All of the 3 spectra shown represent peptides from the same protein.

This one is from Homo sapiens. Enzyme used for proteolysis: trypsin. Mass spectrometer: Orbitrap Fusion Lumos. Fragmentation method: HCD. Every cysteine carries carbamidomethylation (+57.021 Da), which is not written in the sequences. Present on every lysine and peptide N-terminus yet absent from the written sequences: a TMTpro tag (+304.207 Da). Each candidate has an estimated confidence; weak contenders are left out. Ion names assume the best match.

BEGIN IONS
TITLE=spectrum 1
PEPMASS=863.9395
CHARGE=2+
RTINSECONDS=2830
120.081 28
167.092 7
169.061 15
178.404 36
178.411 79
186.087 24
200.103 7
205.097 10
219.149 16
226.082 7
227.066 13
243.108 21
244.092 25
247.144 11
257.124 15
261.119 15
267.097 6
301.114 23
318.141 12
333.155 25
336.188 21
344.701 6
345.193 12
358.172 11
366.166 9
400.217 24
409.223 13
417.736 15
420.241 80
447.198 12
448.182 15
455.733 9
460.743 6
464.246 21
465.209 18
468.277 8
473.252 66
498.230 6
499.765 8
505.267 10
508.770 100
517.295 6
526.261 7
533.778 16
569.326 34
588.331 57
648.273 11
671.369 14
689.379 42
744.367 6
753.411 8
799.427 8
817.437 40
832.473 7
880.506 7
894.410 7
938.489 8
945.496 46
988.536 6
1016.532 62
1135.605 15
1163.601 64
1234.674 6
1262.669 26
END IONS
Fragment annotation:
120.081 → imm. F
186.087 → int(GQ)
200.103 → int(QA)
205.097 → int(FG)
219.149 → int(FV-CO)
243.108 → y2-H2O
244.092 → y2-NH3
247.144 → int(FV)
257.124 → int(QQ)
261.119 → y2
301.114 → y3-NH3
318.141 → y3
333.155 → int(FGQ)
358.172 → int(TQQ)
420.241 → b1
447.198 → y4-H2O
448.182 → y4-NH3
465.209 → y4
517.295 → b2
526.261 → int(PATQQ)
588.331 → b3
671.369 → b4-H2O
689.379 → b4
799.427 → b5-H2O
817.437 → b5
945.496 → b6
988.536 → a7
1016.532 → b7
1135.605 → a8
1163.601 → b8
1234.674 → a9
1262.669 → b9
Top hit: DPATQQAFVFGQN
Confidence: firm

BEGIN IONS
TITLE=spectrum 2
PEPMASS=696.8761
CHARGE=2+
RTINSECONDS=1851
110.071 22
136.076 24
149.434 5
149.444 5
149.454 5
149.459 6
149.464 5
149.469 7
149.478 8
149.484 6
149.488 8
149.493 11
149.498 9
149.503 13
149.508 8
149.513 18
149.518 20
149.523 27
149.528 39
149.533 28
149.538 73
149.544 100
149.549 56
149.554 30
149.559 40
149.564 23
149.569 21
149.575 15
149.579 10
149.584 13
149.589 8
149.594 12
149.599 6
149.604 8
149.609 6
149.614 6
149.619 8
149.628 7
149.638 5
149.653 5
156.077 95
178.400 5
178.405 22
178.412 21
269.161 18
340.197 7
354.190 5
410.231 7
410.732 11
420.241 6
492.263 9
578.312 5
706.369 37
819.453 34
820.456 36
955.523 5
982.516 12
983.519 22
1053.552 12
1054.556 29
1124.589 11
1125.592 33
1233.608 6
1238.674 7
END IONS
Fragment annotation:
110.071 → imm. H
136.076 → imm. Y
156.077 → y1
269.161 → y2
340.197 → y3
420.241 → b1
578.312 → b3
706.369 → b4
819.453 → b5
820.456 → b5+i
982.516 → b6
1053.552 → b7
1124.589 → b8
Top hit: DTGQLYAALH
Confidence: firm

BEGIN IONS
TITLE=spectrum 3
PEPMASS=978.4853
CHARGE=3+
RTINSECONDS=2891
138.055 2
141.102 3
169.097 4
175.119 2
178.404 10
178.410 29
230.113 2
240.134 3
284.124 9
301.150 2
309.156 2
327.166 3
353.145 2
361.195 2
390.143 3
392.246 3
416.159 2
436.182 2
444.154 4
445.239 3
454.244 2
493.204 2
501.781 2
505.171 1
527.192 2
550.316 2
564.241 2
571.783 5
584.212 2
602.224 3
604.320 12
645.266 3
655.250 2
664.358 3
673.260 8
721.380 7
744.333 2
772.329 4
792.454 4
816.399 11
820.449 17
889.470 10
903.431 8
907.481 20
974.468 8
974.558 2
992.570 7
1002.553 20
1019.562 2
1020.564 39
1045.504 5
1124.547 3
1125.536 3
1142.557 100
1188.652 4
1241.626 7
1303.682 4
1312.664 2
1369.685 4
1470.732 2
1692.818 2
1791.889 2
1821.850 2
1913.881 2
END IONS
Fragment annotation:
141.102 → int(PA-CO)
169.097 → int(PA)
175.119 → y1
230.113 → int(TGA)
240.134 → int(PAA)
284.124 → int(PAD)
327.166 → int(PAAS)
361.195 → y2
390.143 → int(CTGA)
392.246 → b1
444.154 → int(PADC)
550.316 → b3
571.783 → y11^2
602.224 → int(PADCTG)
604.320 → y5
664.358 → b4
721.380 → b5
792.454 → a6
816.399 → y7
820.449 → b6
889.470 → b7-H2O
903.431 → y8
907.481 → b7
974.468 → y9
992.570 → a8
1002.553 → b8-H2O
1020.564 → b8
1045.504 → y10
1124.547 → y11-H2O
1125.536 → y11-NH3
1142.557 → y11
1188.652 → b10
1241.626 → y12
1303.682 → b11
1312.664 → y13
1369.685 → y14
1470.732 → y15
1692.818 → b15
1791.889 → b16
1913.881 → y19
Top hit: SGTNGVSLPADCTGAVPAASPDTAAWR
Confidence: firm

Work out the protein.
Ran-binding protein 3 (RANBP3, Q9H6Z4).

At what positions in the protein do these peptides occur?
SGTNGVSLPADCTGAVPAASPDTAAWR (192-218), DPATQQAFVFGQN (253-265), DTGQLYAALH (496-505).

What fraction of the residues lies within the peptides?
Sequence coverage: 50/567 residues, 9%.